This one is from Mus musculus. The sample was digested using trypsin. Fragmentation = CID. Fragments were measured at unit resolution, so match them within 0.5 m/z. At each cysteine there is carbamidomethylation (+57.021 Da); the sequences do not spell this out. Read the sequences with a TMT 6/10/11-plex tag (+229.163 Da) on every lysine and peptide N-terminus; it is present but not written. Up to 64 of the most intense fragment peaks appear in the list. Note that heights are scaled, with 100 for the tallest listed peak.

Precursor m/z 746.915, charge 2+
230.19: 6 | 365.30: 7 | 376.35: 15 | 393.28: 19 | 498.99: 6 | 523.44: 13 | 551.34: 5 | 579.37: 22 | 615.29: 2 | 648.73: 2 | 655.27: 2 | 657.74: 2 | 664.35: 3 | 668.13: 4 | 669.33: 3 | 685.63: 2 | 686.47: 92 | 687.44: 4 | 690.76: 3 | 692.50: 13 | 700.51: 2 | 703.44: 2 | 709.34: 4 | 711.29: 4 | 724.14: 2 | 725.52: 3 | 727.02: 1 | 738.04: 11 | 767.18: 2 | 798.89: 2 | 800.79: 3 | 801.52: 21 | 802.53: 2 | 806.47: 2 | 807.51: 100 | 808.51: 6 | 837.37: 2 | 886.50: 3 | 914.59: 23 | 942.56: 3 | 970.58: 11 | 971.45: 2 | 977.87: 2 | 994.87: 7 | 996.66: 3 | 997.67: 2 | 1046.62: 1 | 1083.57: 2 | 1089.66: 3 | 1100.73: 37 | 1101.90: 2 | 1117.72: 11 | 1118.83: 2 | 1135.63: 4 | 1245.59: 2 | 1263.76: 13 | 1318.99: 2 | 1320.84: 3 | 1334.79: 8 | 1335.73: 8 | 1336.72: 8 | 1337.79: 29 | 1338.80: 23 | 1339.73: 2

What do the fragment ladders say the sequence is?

At charge 2+, a precursor m/z of 746.915 gives a neutral mass of 1491.815 Da.

Stepping through the y ions from the C-terminus, beginning from water plus a proton (19.018):
y1 376.35: +357.33 = K(+229.16)
y2 523.44: +147.09 = F
y3 686.47: +163.03 = Y
y4 801.52: +115.05 = D
y5 914.59: +113.07 = L/I
y6 1100.73: +186.14 = W
MH+ minus the last y ion: 392.09 = Y with the terminal +229.16

Stepping through the b ions from the N-terminus, beginning from a proton (1.007):
b1 393.28: +392.27 = Y with the terminal +229.16
b2 579.37: +186.09 = W
b3 692.50: +113.13 = L/I
b4 807.51: +115.01 = D
b5 970.58: +163.07 = Y
b6 1117.72: +147.14 = F
Interval from the last b ion to the full peptide (MH+ less H2O): 357.09 = K(+229.16)

YWLDYFK is the matched peptide, and its calculated mass is 1491.817 Da. The steps do not tell L from I, so the letters chosen there are not shown by the ladders.

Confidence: high, 99%
Fragment annotation: 365.30: a1, 376.35: y1, 393.28: b1, 523.44: y2, 579.37: b2, 664.35: a3, 686.47: y3, 687.44: y3 isotope, 692.50: b3, 738.04: parent-H2O^2, 801.52: y4, 802.53: y4 isotope, 807.51: b4, 808.51: b4 isotope, 914.59: y5, 942.56: a5, 970.58: b5, 971.45: b5 isotope, 1089.66: a6, 1100.73: y6, 1101.90: y6 isotope, 1117.72: b6, 1118.83: b6 isotope